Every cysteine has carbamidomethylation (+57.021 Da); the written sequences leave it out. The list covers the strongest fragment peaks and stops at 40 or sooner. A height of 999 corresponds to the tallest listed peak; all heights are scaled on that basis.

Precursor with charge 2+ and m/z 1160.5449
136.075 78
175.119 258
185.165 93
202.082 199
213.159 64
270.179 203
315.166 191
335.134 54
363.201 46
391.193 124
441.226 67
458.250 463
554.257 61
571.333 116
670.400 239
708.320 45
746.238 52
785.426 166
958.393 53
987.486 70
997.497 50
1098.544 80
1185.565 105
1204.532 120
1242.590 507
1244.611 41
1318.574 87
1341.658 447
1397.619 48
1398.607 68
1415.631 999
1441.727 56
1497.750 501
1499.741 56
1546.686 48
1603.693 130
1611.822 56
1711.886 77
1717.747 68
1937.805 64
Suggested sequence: IVGIGYNGMPNGCSDDVLPWR
P(correct): 99%
Other candidates: none in contention
Calculated mass: 2319.0776 Da; Precursor mass error: -1.0 ppm; Share of listed intensity explained: 60%; Bonds covered: 15 of 20; Neutral mass: 2319.075 Da
Peaks accounted for:
y1 175.12
y3 458.25
y4 571.33
y5 670.40
y6 785.43
y8 987.49
y10 1204.53
y11 1318.57
y12 1415.63
y12^2 708.32
y13 1546.69
y14 1603.69
y15 1717.75
y17 1937.81
b2 213.16
b3 270.18
y3-NH3 441.23
y12-H2O 1397.62
y12-NH3 1398.61
b11-H2O 1098.54
a2 185.17
internal GYN 335.13
internal GIGY 391.19
imm Y 136.08

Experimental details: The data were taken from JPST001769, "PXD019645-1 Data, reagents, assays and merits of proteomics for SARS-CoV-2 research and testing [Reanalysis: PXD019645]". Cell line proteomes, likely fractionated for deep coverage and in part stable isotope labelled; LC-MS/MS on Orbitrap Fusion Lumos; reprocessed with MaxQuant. The protein sample was treated with trypsin for digestion. Spectra were acquired on Orbitrap Fusion Lumos.